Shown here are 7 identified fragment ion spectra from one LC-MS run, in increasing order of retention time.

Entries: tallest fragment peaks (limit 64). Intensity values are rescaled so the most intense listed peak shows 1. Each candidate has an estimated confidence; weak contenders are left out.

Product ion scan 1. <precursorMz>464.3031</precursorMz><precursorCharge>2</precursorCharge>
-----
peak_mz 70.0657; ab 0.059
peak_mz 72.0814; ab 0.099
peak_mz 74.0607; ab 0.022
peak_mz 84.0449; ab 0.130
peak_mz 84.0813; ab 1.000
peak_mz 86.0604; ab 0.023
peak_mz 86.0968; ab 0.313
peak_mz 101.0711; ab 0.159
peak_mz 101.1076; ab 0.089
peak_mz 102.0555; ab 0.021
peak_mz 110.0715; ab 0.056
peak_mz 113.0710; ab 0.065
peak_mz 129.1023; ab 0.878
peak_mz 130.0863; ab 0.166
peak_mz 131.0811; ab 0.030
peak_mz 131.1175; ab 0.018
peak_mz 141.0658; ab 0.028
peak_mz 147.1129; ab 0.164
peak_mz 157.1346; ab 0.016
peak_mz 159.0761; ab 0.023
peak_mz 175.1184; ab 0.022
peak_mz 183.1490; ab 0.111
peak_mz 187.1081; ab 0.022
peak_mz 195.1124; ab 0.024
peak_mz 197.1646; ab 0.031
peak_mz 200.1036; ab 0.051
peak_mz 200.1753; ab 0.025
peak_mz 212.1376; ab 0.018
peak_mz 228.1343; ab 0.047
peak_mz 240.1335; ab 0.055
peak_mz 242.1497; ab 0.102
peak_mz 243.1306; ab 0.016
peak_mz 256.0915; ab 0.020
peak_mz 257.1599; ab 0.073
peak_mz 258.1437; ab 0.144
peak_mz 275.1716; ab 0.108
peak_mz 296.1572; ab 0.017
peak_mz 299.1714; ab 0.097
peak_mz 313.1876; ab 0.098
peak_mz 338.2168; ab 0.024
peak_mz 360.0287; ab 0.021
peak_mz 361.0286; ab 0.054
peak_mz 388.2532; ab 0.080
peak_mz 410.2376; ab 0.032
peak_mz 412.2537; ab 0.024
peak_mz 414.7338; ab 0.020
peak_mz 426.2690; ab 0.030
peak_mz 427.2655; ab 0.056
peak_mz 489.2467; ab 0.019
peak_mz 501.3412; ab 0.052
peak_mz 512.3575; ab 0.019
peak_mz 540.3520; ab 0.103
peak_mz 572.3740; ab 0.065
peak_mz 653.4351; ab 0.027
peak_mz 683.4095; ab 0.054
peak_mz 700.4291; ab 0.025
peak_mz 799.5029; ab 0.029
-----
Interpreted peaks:
147.1129,y1 +K
275.1716,y2 +Q
388.2532,y3 +L
501.3412,y4 +I
572.3740,y5 +A
700.4291,y6 +Q
799.5029,y7 +V
427.2655,b4
540.3520,b5 +I
653.4351,b6 +L
129.1023,y1-H2O
130.0863,y1-NH3
257.1599,y2-H2O
258.1437,y2-NH3
683.4095,y6-NH3
338.2168,b3-H2O
410.2376,b4-NH3
101.1076,a1
200.1753,a2
512.3575,a5
299.1714,VQA internal
313.1876,QAI internal
412.2537,VQAI internal
426.2690,QAIL internal
72.0814,imm(V)
84.0449,imm(Q-NH3)
84.0813,imm(K-NH3)
86.0968,imm(L/I)
101.0711,imm(Q)
Peptide matches: {"KVQAILQK": 0.99}
Calculated mass: 926.5913 Da
Matched intensity: 80%
Order taken from the database: none

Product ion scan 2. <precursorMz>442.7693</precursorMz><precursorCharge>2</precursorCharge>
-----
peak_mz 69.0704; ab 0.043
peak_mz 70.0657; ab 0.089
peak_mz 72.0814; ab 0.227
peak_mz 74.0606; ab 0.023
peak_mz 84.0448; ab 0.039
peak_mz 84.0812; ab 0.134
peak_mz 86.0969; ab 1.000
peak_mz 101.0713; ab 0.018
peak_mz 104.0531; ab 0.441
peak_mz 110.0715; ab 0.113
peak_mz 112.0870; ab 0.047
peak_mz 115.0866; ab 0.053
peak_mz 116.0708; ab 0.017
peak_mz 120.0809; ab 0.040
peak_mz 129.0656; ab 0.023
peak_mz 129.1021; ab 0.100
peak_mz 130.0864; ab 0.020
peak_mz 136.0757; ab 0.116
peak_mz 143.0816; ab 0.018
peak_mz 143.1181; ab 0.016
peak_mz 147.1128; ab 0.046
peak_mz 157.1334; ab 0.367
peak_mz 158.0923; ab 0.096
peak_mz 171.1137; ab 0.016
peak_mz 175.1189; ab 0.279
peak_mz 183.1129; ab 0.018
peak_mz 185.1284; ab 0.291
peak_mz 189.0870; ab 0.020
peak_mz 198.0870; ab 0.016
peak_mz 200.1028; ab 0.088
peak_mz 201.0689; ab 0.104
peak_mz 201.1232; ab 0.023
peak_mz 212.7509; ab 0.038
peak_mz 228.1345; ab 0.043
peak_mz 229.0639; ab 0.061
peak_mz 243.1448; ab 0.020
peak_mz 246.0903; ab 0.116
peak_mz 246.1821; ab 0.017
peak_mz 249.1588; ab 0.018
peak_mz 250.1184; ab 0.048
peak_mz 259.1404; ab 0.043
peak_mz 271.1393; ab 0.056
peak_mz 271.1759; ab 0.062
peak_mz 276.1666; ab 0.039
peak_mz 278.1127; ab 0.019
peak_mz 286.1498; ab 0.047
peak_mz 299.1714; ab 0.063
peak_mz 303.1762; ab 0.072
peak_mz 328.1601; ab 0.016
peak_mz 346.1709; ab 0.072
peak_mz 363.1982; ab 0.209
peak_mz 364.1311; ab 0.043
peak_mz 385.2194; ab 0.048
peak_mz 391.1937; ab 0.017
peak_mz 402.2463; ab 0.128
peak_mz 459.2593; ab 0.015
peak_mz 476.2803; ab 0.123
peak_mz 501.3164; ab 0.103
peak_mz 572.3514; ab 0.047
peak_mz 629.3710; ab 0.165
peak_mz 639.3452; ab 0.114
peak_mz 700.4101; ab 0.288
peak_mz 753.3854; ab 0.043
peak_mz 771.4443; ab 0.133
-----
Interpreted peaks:
175.1189,y1 +R
303.1762,y3 +GA
402.2463,y4 +V
501.3164,y5 +V
572.3514,y6 +A
629.3710,y7 +G
700.4101,y8 +A
771.4443,y9 +A
185.1284,b2 +IA
158.0923,y1-NH3
286.1498,y3-NH3
385.2194,y4-NH3
157.1334,a2
101.0713,AG-CO internal
115.0866,AA-CO internal
129.0656,AG internal
143.0816,AA internal
143.1181,AV-CO internal
171.1137,AV internal
200.1028,AAG internal
228.1345,GAV internal
271.1393,AAGA internal
299.1714,AGAV internal
72.0814,imm(V)
86.0969,imm(L/I)
112.0870,imm(R-NH3)
Peptide matches: {"IAAGAVVGAR": 0.99}
Calculated mass: 883.5240 Da
Matched intensity: 60%
Order taken from the database: G8-A9

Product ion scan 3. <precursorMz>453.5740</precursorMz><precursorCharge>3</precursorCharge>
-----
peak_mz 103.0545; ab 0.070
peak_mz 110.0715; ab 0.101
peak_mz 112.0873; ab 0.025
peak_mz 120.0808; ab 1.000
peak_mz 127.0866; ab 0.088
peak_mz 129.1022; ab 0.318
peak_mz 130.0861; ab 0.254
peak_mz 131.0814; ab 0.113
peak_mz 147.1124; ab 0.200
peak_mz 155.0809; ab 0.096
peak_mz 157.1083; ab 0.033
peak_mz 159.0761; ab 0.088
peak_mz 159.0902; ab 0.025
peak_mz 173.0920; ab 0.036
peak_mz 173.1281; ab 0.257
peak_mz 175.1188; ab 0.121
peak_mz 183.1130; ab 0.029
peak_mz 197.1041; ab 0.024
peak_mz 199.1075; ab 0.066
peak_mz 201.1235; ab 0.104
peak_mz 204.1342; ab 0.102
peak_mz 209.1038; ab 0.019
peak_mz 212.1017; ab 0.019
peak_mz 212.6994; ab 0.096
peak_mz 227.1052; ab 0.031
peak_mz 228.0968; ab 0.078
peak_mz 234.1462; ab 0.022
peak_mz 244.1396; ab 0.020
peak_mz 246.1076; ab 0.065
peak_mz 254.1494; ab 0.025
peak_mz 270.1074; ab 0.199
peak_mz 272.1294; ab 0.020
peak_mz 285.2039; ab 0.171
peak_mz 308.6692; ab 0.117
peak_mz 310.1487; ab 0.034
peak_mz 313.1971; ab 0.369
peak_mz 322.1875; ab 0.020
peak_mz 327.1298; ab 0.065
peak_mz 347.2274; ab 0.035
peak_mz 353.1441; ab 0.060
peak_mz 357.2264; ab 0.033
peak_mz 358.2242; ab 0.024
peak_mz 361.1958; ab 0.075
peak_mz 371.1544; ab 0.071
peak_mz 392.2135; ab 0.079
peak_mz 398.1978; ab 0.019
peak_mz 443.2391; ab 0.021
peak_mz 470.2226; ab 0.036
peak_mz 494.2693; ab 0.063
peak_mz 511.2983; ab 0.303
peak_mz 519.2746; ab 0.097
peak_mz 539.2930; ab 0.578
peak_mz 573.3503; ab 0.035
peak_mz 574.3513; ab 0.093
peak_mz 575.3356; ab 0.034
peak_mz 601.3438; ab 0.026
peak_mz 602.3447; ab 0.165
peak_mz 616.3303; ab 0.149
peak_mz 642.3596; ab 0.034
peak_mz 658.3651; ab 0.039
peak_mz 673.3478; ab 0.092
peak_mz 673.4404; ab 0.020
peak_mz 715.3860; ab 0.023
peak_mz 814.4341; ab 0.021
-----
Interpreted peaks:
147.1124,y1 +K
347.2274,y3 +TV
519.2746,y5 +GD
616.3303,y6 +P
308.6692,y6 2+
673.3478,y7 +G
313.1971,b3 +RGV
539.2930,b5 +PE
129.1022,y1-H2O
130.0861,y1-NH3
197.1041,b2-NH3
285.2039,a3
511.2983,a5
127.0866,GP-CO internal
155.0809,GP internal
173.1281,TV-CO internal
183.1130,TV-H2O internal
201.1235,TV internal
212.1017,GPG internal
254.1494,GVP internal
270.1074,PGD internal
327.1298,GPGD internal
371.1544,PGDT internal
470.2226,PGDTV internal
112.0873,imm(R-NH3)
120.0808,imm(F)
Peptide matches: {"RGVPEFGPGDTVK": 0.99}
Calculated mass: 1357.6990 Da
Matched intensity: 70%
Order taken from the database: R1-V3, P4-E5, G9-D10, T11-V12

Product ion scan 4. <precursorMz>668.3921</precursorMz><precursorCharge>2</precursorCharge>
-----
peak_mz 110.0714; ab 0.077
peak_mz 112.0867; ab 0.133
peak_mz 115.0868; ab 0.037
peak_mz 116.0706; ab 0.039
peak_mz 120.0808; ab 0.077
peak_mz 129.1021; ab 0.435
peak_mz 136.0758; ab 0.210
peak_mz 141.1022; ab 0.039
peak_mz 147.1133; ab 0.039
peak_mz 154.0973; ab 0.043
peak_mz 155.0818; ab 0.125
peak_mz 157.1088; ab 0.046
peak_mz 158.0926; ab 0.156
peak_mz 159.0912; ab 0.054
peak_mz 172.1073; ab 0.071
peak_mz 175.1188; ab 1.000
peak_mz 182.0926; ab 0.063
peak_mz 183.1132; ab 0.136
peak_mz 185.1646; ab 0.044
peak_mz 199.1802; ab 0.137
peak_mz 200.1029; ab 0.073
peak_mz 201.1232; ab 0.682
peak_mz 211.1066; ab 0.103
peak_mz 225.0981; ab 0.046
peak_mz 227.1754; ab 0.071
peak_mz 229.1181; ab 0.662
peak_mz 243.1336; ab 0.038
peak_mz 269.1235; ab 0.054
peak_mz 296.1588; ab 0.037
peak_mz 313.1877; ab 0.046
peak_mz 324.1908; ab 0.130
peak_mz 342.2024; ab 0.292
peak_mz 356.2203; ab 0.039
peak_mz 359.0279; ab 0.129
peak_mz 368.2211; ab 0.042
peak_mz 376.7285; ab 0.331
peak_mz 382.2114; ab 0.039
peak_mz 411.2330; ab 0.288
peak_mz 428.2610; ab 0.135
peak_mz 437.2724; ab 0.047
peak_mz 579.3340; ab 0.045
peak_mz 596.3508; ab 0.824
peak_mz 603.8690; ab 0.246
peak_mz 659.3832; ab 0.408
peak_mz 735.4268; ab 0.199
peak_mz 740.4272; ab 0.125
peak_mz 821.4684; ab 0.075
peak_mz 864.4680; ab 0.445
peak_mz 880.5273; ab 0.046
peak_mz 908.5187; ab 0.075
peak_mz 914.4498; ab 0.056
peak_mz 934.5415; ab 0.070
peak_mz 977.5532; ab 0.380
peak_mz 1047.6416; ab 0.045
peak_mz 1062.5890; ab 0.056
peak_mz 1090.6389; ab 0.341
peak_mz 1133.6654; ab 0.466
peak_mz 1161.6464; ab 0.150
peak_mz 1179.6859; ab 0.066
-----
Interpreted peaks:
175.1188,y1 +R
428.2610,y4 +PGV
596.3508,y6 +PA
376.7285,y7 2+ +R
603.8690,y11 2+
229.1181,b2 +EV
342.2024,b3 +L
740.4272,b6 +LER
908.5187,b8 +PA
1062.5890,b10 +PG
157.1088,y1-H2O
158.0926,y1-NH3
411.2330,y4-NH3
735.4268,y7-NH3
864.4680,y8-NH3
977.5532,y9-NH3
1090.6389,y10-NH3
211.1066,b2-H2O
324.1908,b3-H2O
437.2724,b4-H2O
201.1232,a2
880.5273,a8
659.3832,p-H2O 2+
155.0818,PG internal
199.1802,LL-CO internal
227.1754,LL internal
243.1336,LE internal
356.2203,LLE internal
112.0867,imm(R-NH3)
Peptide matches: {"EVLLERPAPGVR": 0.99}
Calculated mass: 1334.7670 Da
Matched intensity: 73%
Order taken from the database: L4-E5, P7-A8, P9-G10

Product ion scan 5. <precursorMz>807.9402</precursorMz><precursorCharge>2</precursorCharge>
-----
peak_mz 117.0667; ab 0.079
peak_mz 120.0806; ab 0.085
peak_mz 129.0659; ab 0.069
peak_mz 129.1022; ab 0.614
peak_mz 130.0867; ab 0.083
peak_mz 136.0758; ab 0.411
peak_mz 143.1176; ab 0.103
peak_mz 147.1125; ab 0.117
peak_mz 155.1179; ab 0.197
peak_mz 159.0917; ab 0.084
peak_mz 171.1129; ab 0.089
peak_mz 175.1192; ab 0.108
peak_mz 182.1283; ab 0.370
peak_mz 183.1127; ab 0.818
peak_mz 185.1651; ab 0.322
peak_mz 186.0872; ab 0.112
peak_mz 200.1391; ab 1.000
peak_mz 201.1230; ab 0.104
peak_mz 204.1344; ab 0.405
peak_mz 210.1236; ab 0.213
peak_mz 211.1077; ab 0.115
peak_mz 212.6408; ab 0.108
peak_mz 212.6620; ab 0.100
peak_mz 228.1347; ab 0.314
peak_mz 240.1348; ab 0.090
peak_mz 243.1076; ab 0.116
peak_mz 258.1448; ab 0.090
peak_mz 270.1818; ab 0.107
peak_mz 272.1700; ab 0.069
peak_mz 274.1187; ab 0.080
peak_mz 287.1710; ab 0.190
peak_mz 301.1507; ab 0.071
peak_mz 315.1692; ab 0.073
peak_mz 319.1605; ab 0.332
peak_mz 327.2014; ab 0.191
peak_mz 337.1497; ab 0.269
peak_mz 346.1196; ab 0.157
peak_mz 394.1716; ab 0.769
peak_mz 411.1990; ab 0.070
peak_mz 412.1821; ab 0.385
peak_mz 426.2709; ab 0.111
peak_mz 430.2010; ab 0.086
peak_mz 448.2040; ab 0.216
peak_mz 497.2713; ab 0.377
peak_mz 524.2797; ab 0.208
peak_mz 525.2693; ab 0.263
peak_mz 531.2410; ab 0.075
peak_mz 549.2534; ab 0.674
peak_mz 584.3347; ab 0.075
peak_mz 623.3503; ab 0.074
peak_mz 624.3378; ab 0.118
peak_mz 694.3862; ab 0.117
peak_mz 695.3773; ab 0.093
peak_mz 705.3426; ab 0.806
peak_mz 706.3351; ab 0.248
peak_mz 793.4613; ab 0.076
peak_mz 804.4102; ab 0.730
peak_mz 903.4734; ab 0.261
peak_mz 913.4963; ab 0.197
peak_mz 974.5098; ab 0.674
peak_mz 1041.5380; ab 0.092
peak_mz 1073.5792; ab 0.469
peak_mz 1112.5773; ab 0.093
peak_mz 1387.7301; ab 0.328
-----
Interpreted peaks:
147.1125,y1 +K
204.1344,y2 +G
319.1605,y3 +D
448.2040,y4 +E
549.2534,y5 +T
705.3426,y7 +GV
804.4102,y8 +V
903.4734,y9 +V
974.5098,y10 +A
1073.5792,y11 +V
1387.7301,y15
694.3862,y15 2+
228.1347,b2 +QV
129.1022,y1-H2O
130.0867,y1-NH3
301.1507,y3-H2O
430.2010,y4-H2O
531.2410,y5-H2O
210.1236,b2-H2O
211.1077,b2-NH3
411.1990,b5-H2O
412.1821,b5-NH3
524.2797,b6-H2O
525.2693,b6-NH3
623.3503,b7-H2O
624.3378,b7-NH3
695.3773,b8-NH3
793.4613,b9-H2O
200.1391,a2
143.1176,GI-CO internal
171.1129,GI internal
183.1127,VT-H2O internal
201.1230,VT internal
240.1348,SGI-H2O internal
258.1448,SGI internal
270.1818,GIV internal
315.1692,GSGI internal
327.2014,AVVG internal
Peptide matches: {"QVGSGIVAVVGVTEDGK": 0.99}
Calculated mass: 1613.8625 Da
Matched intensity: 69%
Order taken from the database: Q1-V2, G3-I6, G11-V12

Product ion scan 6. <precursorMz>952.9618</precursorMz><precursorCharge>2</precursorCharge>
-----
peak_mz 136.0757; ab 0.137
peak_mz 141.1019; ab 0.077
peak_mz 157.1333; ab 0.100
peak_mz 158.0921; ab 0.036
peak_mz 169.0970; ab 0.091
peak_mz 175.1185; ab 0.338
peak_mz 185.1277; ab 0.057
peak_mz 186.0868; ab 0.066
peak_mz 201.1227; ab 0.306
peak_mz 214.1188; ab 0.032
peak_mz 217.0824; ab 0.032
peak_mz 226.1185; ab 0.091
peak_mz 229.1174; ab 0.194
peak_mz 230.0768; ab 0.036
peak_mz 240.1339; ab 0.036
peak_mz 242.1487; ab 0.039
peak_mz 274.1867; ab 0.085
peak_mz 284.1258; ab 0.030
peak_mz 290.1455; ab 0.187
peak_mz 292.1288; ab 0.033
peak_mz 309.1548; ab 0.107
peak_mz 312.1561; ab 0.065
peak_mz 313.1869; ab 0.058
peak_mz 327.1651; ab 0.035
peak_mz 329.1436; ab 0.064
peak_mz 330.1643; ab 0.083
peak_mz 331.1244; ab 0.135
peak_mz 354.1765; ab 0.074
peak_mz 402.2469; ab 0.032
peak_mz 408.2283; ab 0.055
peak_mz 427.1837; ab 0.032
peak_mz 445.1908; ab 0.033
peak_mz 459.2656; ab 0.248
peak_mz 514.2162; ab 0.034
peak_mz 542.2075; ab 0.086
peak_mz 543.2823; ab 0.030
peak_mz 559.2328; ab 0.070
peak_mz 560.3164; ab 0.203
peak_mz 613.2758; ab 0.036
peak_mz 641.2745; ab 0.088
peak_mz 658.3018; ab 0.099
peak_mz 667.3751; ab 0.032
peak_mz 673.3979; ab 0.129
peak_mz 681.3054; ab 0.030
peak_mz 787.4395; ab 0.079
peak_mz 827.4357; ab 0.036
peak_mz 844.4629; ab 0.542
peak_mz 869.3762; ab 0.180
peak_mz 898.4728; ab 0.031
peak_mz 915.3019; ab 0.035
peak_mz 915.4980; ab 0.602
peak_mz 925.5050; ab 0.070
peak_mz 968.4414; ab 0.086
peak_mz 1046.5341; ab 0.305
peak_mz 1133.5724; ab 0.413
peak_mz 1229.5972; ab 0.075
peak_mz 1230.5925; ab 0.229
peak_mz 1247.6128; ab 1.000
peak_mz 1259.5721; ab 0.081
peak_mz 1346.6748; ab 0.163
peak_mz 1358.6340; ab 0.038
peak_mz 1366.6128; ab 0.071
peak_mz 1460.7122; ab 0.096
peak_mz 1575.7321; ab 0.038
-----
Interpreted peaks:
175.1185,y1 +R
274.1867,y2 +V
402.2469,y3 +Q
459.2656,y4 +G
560.3164,y5 +T
673.3979,y6 +L
787.4395,y7 +N
844.4629,y8 +G
915.4980,y9 +A
1046.5341,y10 +M
1133.5724,y11 +S
1247.6128,y12 +N
1346.6748,y13 +V
1460.7122,y14 +N
1575.7321,y15 +D
229.1174,b2 +DL
330.1643,b3 +T
445.1908,b4 +D
559.2328,b5 +N
658.3018,b6 +V
158.0921,y1-NH3
543.2823,y5-NH3
827.4357,y8-NH3
898.4728,y9-NH3
1229.5972,y12-H2O
1230.5925,y12-NH3
312.1561,b3-H2O
427.1837,b4-H2O
542.2075,b5-NH3
641.2745,b6-NH3
201.1227,a2
186.0868,GQ internal
214.1188,NV internal
217.0824,TD internal
230.0768,DN internal
329.1436,DNV internal
331.1244,TDN internal
Peptide matches: {"DLTDNVNSMAGNLTGQVR": 0.99}
Calculated mass: 1903.9058 Da
Matched intensity: 76%
Order taken from the database: D1-L2

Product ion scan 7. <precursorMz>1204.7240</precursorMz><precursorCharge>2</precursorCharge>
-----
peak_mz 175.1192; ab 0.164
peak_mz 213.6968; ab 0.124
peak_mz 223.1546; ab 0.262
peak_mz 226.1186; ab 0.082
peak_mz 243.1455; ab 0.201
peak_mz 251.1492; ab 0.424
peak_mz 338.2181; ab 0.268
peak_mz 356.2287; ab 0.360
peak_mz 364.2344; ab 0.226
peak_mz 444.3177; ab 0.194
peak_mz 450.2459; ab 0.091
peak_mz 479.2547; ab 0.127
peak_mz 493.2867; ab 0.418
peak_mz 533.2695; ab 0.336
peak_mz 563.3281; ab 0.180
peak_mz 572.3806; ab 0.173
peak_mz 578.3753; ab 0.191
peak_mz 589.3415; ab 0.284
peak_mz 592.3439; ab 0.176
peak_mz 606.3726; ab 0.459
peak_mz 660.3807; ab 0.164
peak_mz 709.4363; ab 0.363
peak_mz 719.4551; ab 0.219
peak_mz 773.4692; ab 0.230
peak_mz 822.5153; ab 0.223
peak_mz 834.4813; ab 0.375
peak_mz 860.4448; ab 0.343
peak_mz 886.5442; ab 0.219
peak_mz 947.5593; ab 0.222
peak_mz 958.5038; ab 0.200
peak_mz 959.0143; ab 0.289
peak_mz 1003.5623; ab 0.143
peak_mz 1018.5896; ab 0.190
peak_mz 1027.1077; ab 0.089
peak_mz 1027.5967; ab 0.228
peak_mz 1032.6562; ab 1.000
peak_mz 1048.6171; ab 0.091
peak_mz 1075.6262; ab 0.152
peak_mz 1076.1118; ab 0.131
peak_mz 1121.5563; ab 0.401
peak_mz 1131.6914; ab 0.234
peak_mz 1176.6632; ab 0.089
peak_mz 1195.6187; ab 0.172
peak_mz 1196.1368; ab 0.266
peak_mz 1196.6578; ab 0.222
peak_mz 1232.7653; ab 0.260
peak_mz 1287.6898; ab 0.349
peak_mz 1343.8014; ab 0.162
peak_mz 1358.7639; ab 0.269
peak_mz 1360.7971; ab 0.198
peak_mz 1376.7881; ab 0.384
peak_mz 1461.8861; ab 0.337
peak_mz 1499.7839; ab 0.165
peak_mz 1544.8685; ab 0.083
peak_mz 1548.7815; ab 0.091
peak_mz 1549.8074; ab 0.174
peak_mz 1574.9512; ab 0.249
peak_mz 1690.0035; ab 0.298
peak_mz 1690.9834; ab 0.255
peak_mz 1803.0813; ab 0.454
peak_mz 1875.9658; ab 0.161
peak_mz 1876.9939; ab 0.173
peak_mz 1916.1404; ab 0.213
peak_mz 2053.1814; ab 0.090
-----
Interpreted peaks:
444.3177,y4
572.3806,y5 +Q
709.4363,y6 +H
822.5153,y7 +L
1032.6562,y9 +PL
1232.7653,y11 +TV
1461.8861,y13 +TQ
1574.9512,y14 +L
1690.0035,y15 +D
1803.0813,y16 +L
1916.1404,y17 +I
2053.1814,y18 +H
1027.1077,y18 2+
243.1455,b2 +NK
356.2287,b3 +I
493.2867,b4 +H
606.3726,b5 +I
719.4551,b6 +L
834.4813,b7 +D
947.5593,b8 +L
1048.6171,b9 +T
1176.6632,b10 +Q
1376.7881,b12 +TV
1018.5896,b18 2+
1131.6914,b20 2+ +LL
1343.8014,y12-NH3
226.1186,b2-NH3
338.2181,b3-H2O
589.3415,b5-NH3
1358.7639,b12-H2O
578.3753,a5
223.1546,IH-CO internal
251.1492,IH internal
364.2344,IHI internal
450.2459,LHQA internal
660.3807,PLLHQA internal
Peptide matches: {"NKIHILDLTQTVPLLHQALLK": 0.99}
Calculated mass: 2407.4315 Da
Matched intensity: 63%
Order taken from the database: N1-K2, T11-V12, P13-L14

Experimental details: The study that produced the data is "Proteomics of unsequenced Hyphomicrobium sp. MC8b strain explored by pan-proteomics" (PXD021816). Organism(s): Hyphomicrobium sp. MC8b. Sample conditions: strain: MC8b; material: cells; medium: mineral minimal medium; time: exponential phase; genome: PRJEB40967. The protease used was trypsin. Measured on Q Exactive HF.